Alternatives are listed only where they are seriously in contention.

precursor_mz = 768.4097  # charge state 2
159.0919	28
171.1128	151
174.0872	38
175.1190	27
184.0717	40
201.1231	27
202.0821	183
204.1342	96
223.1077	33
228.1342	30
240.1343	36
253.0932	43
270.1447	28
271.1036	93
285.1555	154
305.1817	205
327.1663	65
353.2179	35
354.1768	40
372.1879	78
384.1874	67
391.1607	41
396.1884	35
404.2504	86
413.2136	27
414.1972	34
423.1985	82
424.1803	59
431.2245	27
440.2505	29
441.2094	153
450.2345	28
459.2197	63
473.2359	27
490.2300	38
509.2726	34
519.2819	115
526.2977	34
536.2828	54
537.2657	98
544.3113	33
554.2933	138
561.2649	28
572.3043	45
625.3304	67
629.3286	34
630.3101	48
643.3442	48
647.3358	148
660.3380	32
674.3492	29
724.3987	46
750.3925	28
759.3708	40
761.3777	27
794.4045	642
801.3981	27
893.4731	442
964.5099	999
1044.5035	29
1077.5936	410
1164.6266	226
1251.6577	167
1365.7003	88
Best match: GINSSIAVFQDVTGK (0.99)
Modifications: none | Molecular formula: C67H110N18O23 | Calculated monoisotopic mass: 1534.7991 Da | Mass error: +3.7 ppm | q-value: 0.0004 | Measured neutral mass: 1534.805 Da
Fragment matches: 171.11 b2, 174.09 internal NS-CO, 184.07 internal NS-H2O, 201.12 internal SI, 202.08 internal NS, 204.13 y2, 228.13 internal IN, 285.16 b3, 305.18 y3, 354.18 b4-H2O, 372.19 b4, 391.16 internal FQD, 404.25 y4, 431.22 a5, 441.21 b5-H2O, 459.22 b5, 490.23 internal VFQD, 519.28 y5, 544.31 a6, 554.29 b6-H2O, 572.30 b6, 625.33 b7-H2O, 629.33 y6-H2O, 630.31 y6-NH3, 643.34 b7, 647.34 y6, 674.35 y13-H2O++, 724.40 b8-H2O, 794.40 y7, 893.47 y8, 964.51 y9, 1077.59 y10, 1164.63 y11, 1251.66 y12, 1365.70 y13

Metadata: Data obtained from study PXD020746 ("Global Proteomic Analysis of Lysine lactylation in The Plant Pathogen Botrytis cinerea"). Sample details: organism: Botrytis cinerea; strain: B05.10; material: mycelium; genotype: wild type; medium: YEPD; extract: anti-lactyllysine enriched tryptic peptides. Protease: trypsin. Peptides were fragmented with HCD and the spectra were recorded on Q Exactive HF.